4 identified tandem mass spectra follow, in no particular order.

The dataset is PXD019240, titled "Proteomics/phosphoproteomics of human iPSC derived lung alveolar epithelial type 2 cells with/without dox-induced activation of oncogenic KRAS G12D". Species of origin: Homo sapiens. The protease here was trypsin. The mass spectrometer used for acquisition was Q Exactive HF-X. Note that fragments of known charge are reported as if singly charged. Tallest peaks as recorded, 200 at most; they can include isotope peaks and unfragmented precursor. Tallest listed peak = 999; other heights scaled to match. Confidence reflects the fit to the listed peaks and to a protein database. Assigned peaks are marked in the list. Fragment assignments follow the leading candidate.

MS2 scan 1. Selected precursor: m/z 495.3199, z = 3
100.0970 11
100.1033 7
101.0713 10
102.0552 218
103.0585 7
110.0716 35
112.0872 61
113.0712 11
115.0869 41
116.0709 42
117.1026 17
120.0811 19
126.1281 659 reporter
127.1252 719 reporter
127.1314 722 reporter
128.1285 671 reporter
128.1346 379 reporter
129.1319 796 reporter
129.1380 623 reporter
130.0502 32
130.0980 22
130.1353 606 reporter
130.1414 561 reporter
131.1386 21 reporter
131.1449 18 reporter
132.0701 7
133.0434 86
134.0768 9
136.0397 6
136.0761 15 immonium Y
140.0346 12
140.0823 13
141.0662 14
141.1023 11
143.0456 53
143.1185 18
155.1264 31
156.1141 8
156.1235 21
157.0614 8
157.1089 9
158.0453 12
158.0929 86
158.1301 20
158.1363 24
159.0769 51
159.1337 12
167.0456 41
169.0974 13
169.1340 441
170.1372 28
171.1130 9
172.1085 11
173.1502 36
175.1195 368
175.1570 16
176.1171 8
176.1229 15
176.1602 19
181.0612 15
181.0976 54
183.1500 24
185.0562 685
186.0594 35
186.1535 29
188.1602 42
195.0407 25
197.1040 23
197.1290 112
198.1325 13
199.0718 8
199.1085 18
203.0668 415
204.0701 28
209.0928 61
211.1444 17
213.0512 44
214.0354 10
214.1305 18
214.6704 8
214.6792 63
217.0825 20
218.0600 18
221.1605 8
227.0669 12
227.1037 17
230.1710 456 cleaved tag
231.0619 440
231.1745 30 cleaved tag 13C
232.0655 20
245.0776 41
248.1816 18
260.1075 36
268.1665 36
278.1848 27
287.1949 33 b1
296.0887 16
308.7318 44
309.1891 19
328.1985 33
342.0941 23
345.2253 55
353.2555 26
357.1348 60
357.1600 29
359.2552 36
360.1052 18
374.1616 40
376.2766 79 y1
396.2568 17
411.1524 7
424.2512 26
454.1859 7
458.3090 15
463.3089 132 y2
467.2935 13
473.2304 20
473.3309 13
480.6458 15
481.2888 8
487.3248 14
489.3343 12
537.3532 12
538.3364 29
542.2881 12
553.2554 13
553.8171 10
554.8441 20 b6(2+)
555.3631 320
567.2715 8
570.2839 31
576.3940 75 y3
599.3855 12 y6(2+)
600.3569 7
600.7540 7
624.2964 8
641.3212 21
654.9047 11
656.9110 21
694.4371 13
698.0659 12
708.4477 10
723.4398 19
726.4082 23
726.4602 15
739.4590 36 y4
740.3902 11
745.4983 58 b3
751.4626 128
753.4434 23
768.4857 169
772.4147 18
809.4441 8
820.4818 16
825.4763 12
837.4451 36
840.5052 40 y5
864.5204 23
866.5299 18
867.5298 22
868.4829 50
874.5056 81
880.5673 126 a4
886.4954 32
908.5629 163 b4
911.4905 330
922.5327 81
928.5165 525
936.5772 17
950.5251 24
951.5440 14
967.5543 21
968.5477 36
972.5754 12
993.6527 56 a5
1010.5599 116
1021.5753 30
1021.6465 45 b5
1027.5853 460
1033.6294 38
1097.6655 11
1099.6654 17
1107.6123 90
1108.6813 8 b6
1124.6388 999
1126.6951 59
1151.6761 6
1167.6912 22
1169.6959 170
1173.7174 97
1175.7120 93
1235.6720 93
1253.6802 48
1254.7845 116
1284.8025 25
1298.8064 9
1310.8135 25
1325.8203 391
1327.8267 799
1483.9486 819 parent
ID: (tmt)-GK(tmt)TYISK(tmt)
Estimated confidence: strong, 90%
Error: +0.0 ppm; Explained intensity: 42%; Backbone bonds with an ion: 6 of 6; Precursor neutral mass: 1482.938 Da

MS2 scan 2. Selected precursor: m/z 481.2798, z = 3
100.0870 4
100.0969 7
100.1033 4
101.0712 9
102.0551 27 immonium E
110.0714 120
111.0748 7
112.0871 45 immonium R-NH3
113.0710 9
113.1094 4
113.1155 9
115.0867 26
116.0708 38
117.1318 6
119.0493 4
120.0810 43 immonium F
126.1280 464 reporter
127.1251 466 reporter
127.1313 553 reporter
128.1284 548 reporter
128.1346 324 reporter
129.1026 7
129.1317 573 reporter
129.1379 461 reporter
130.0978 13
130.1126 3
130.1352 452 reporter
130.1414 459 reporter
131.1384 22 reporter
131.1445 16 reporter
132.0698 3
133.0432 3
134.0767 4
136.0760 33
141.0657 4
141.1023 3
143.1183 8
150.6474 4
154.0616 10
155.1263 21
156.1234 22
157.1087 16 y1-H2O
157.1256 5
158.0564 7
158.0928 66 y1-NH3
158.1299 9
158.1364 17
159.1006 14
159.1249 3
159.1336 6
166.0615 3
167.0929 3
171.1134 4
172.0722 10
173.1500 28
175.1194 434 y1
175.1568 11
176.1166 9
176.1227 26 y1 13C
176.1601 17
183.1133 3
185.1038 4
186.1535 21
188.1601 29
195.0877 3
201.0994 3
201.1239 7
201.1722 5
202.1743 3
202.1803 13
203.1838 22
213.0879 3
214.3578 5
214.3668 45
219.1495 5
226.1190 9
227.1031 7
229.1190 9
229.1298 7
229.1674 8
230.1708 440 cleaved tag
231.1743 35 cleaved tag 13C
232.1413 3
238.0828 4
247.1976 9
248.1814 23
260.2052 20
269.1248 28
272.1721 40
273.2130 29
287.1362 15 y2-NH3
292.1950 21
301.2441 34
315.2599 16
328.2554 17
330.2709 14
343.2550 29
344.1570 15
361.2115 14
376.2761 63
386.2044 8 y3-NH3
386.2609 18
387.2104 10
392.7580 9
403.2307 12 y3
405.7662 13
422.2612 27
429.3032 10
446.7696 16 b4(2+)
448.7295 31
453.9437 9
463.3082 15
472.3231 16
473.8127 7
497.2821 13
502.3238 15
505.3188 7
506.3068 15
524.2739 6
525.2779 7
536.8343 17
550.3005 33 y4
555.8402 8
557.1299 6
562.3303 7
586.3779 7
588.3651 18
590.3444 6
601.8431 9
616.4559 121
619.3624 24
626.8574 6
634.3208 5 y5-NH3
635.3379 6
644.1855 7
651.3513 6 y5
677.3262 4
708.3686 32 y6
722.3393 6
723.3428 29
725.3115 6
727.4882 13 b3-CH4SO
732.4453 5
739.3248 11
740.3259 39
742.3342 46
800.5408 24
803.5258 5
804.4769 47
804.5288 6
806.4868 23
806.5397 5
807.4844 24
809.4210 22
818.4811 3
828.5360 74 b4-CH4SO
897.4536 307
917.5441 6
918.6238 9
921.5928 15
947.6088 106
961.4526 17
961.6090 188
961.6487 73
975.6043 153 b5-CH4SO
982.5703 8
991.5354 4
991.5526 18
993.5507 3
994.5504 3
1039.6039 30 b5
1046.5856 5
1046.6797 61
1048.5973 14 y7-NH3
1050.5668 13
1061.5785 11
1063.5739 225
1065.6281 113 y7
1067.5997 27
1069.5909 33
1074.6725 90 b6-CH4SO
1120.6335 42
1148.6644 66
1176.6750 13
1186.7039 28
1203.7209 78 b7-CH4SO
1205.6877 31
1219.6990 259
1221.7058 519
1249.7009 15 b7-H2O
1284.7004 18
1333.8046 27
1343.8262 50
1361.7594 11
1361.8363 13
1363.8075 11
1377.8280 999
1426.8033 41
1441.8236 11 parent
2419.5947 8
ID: (tmt)-M(ox)K(tmt)GTFVER
Estimated confidence: strong, 90%
Error: +0.8 ppm; Explained intensity: 54%; Backbone bonds with an ion: 6 of 7; Species: Homo sapiens; Precursor neutral mass: 1440.818 Da

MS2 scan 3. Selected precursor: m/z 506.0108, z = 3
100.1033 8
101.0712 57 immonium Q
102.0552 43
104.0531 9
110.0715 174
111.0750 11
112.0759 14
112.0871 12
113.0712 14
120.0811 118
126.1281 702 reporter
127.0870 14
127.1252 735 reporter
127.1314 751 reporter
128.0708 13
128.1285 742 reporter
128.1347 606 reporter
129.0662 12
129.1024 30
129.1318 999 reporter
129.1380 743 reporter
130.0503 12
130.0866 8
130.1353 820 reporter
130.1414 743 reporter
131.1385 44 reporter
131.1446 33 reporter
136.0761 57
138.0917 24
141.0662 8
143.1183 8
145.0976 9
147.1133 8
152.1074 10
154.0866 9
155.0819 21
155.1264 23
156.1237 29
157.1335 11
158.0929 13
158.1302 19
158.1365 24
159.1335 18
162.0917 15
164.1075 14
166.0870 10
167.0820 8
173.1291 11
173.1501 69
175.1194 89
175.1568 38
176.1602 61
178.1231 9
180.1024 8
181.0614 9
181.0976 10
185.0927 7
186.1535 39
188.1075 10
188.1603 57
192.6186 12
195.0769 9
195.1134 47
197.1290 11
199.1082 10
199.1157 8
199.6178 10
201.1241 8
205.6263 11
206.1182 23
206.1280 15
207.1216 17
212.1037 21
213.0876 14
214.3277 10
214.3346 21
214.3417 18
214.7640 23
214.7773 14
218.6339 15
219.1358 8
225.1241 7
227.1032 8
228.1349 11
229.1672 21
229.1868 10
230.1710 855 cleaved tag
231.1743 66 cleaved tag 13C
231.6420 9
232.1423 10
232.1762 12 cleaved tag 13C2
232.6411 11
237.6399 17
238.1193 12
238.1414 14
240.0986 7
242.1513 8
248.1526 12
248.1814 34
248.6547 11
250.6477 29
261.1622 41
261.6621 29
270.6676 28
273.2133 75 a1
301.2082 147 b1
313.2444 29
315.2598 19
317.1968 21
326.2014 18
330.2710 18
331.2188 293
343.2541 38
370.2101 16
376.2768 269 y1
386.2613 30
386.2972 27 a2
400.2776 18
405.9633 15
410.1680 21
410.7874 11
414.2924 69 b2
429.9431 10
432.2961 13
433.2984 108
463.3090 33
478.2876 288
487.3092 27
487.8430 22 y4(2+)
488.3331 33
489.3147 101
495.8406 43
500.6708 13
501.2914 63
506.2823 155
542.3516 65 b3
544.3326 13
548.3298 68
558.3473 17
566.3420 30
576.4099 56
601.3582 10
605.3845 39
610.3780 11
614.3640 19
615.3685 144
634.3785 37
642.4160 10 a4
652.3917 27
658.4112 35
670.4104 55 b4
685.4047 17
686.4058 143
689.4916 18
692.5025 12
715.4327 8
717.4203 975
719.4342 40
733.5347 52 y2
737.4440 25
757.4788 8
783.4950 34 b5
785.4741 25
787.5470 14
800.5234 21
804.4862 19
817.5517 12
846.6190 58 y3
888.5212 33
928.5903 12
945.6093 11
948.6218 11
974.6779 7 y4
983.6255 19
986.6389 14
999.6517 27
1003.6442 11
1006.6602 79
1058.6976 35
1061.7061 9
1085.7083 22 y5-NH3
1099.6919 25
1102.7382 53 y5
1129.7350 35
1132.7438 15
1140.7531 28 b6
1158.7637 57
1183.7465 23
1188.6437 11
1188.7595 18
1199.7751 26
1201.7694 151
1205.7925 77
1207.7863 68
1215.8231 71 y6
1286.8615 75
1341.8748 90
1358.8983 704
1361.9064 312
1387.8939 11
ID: (tmt)-ALQQLK(tmt)K(tmt)
Estimated confidence: strong, 90%
Error: -0.7 ppm; Explained intensity: 56%; Backbone bonds with an ion: 6 of 6; Species: Homo sapiens; Precursor neutral mass: 1515.011 Da

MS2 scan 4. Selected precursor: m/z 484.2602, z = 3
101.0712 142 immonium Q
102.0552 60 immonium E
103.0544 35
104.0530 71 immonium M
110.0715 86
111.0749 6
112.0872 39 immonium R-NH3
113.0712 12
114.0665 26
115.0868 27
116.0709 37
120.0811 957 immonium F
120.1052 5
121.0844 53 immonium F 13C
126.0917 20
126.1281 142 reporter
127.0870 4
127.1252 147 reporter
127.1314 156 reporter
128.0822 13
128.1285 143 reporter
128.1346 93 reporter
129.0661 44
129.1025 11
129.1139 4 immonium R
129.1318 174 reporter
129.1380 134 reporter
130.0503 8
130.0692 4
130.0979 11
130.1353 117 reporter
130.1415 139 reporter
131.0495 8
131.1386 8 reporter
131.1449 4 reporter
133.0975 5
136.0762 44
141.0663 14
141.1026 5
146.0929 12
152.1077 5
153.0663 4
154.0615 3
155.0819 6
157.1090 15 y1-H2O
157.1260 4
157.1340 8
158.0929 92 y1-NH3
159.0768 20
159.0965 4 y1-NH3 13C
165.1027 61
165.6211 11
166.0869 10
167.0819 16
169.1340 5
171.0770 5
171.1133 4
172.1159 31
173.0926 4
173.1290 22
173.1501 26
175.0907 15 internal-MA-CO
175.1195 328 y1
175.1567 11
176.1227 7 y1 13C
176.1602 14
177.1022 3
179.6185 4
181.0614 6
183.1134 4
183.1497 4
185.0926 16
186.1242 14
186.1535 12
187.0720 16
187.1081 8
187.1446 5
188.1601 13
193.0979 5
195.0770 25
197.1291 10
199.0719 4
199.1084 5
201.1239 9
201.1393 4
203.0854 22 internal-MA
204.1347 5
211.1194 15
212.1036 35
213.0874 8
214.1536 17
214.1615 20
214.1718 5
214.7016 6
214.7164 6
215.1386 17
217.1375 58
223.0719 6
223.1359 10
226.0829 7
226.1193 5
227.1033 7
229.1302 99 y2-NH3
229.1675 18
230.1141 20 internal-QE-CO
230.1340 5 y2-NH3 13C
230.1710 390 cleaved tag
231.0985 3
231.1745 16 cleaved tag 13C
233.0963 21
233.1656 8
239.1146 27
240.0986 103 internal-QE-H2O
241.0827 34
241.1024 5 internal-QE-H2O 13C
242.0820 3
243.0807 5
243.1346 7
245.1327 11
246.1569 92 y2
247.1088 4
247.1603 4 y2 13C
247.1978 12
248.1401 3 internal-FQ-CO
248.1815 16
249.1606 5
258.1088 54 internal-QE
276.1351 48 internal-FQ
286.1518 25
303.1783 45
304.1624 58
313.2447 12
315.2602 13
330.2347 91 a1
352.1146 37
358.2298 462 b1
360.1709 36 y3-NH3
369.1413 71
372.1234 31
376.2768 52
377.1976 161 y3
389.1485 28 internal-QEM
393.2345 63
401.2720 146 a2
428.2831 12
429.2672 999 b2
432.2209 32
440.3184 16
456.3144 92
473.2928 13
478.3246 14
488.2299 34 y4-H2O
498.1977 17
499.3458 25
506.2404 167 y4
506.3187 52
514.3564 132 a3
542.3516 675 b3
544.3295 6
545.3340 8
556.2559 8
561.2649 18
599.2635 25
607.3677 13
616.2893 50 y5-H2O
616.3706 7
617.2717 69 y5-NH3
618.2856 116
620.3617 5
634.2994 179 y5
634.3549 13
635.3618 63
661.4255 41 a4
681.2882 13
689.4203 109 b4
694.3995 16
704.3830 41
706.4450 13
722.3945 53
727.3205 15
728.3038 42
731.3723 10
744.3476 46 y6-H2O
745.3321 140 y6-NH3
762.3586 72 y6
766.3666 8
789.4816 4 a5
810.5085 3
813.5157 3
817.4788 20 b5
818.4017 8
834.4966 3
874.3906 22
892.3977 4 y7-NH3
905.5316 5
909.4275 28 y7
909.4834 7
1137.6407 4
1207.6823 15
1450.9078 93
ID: (tmt)-QALFQQEMAR
Estimated confidence: very strong, 99%
Error: -0.9 ppm; Explained intensity: 74%; Backbone bonds with an ion: 9 of 9; Species: Homo sapiens; Precursor neutral mass: 1449.759 Da